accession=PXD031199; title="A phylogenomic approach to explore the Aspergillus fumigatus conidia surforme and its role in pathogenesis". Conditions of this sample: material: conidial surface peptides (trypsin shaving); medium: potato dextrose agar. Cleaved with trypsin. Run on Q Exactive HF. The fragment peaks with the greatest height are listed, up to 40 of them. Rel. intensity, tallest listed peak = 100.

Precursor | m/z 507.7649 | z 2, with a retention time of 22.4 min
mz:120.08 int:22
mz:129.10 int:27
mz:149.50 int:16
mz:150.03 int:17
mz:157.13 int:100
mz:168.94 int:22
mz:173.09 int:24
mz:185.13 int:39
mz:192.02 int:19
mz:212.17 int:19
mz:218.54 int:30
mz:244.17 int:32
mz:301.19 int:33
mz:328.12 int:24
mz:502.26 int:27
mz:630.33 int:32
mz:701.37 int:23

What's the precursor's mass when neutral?
By the relation M = (m/z − 1.00728) × 2, M is 1013.515 Da.

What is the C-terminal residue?
Lysine, symbol K.

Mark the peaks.
157.13 (a2), 185.13 (b2), 301.19 (y3), 630.33 (y7), 244.17 (y2), 129.10 (y1-H2O), 502.26 (y5), 701.37 (y8)

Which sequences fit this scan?
AIEAGASNGPK
Confidence: 0.99

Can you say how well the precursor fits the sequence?
m/z calculated: 507.7644. Resulting error: +1.1 ppm.

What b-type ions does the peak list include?
b2.